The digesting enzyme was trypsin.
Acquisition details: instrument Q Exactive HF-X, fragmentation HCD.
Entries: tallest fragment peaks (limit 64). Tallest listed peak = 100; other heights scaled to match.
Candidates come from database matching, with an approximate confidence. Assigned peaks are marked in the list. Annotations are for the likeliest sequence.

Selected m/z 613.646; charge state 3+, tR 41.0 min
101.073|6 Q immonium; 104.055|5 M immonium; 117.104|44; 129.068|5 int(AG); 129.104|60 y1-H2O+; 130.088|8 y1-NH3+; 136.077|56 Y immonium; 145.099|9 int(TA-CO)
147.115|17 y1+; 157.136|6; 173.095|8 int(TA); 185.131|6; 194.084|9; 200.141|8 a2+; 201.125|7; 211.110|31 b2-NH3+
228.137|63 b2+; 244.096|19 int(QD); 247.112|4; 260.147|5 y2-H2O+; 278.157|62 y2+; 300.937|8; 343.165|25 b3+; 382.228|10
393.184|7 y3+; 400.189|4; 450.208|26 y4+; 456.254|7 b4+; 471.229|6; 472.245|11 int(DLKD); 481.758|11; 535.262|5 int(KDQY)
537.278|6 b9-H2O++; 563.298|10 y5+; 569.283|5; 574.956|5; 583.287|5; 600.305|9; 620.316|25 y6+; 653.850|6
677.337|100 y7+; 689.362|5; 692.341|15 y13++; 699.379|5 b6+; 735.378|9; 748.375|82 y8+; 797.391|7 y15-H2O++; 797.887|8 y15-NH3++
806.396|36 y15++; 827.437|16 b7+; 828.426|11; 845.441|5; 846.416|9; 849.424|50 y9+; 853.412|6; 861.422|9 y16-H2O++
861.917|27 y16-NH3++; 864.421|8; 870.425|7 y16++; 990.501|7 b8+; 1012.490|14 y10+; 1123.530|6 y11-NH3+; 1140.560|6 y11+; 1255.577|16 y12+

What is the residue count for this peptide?
17 residues long.

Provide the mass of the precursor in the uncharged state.
1837.916 Da, obtained as 3 × (m/z − 1.00728).

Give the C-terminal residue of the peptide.
Lysine, i.e. K.

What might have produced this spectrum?
VQDLKDQYTAGGLGDMK (high)